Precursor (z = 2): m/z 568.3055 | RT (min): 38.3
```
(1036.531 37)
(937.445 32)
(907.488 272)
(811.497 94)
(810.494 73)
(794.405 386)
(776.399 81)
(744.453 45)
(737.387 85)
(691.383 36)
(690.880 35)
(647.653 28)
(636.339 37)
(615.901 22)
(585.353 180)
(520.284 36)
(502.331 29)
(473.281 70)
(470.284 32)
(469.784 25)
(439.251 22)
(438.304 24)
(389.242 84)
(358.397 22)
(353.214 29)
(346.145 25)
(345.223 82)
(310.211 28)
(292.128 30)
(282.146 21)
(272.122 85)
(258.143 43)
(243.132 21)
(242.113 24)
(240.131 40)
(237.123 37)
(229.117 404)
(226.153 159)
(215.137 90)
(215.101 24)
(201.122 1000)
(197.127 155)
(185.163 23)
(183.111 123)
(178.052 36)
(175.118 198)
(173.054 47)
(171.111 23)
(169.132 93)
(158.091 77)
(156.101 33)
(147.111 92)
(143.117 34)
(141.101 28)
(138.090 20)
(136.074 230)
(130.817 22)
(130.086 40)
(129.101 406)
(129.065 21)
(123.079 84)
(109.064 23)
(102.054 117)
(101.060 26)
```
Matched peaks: 175.118 -> y1; 345.223 -> y3; 473.281 -> y4; 636.339 -> y5; 737.387 -> y6; 794.405 -> y7; 907.488 -> y8; 1036.531 -> y9; 229.117 -> b2; 158.091 -> y1-NH3; 776.399 -> y7-H2O; 201.122 -> a2; 143.117 -> internal-IG-CO; 171.111 -> internal-IG; 215.137 -> internal-EI-CO; 243.132 -> internal-EI; 292.128 -> internal-YQ; 102.054 -> E immonium; 136.074 -> Y immonium
Shortlist: {"VEIGTYQGLR": 0.99}
Mods: none; Chemical formula: C50H82N14O16; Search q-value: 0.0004; Organism: Streptomyces coelicolor; Precursor neutral mass: 1134.596 Da

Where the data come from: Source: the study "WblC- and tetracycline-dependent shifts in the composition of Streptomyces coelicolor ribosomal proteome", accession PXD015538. The sample was prepared from Streptomyces coelicolor A3(2). The study tests whether the antibiotic-responsive transcription factor WblC (WhiB7) changes the protein composition of ribosomes during tetracycline stress in Streptomyces coelicolor. 70S ribosome fractions from untreated wild type, tetracycline-treated wild type and tetracycline-treated ΔwblC cells were compared by label-free quantitative proteomics. Conditions of this sample: strain: A3(2); material: 70S ribosome fraction; genotype: wblC deletion mutant; treatment: tetracycline; dose: 0.25 µg/ml; time: 2 h. Protease used: trypsin. These are HCD spectra acquired on Q Exactive.